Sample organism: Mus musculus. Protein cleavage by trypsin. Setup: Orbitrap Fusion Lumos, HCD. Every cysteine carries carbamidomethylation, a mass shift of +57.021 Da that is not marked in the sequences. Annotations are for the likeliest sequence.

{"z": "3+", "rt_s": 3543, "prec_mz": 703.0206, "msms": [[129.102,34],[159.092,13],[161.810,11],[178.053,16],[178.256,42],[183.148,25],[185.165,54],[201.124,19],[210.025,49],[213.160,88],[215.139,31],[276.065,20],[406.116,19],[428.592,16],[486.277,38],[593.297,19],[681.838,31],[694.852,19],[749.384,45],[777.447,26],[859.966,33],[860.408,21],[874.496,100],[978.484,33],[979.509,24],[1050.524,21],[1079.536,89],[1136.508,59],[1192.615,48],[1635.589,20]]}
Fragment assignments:
y7: 777.447
y8 +P: 874.496
y9++ +P: 486.277
y15++: 859.966
b2 +CD: 276.065
b9: 1136.508
Top candidate: CDLYRLEEGPPTSTVLTR 90%
Modified residues: only the fixed ones | Molecular formula: C90H147N25O31S | Explained intensity: 26% | Backbone bonds with an ion: 5 of 17 | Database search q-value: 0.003 | Source protein: Pyruvate dehydrogenase E1 component subunit alpha, testis-specific form, mitochondrial (Pdha2, P35487) | Position in protein: 42-59 | Measured neutral mass: 2106.040 Da